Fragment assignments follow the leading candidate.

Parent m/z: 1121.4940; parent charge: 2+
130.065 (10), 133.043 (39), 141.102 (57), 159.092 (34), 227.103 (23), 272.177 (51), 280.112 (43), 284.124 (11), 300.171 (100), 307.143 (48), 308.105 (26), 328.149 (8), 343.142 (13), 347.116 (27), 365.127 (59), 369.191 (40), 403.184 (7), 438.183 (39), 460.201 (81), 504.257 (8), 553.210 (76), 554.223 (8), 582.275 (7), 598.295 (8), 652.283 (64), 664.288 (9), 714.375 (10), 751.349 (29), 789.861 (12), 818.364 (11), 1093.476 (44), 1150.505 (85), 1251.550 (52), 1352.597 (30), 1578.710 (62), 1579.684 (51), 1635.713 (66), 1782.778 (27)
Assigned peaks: y(2) (307.143), y(3) (438.183), y(4) (553.210), y(5) (652.283), y(6) (751.349), y(9) (1093.476), y(10) (1150.505), y(11) (1251.550), y(12) (1352.597), y(14) (1578.710), y(14)++ (789.861), y(15) (1635.713), y(15)++ (818.364), y(16) (1782.778), b(2) (300.171), b(3) (460.201), b(5) (664.288), a(2) (272.177), int PE (227.103), int C[Carbamidomethyl]F-CO (280.112), int GPE (284.124), int C[Carbamidomethyl]F (308.105), int PET (328.149), int PNM (343.142), int WC[Carbamidomethyl] (347.116), int C[Carbamidomethyl]FG (365.127), imm. C(cam) (133.043), imm. W (159.092)
Candidate: IWC[Carbamidomethyl]FGPETTGPNMVVDMC[Carbamidomethyl]K
Posterior probability: 99%
Formula: C97H148N24O29S4; Mass error: +0.3 ppm; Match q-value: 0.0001; Observed mass: 2240.973 Da; Residues the ladder does not order: I1-W2, P6-E7, P11-M13, C18-K19

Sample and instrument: Digested with trypsin. Instrument used: Q Exactive.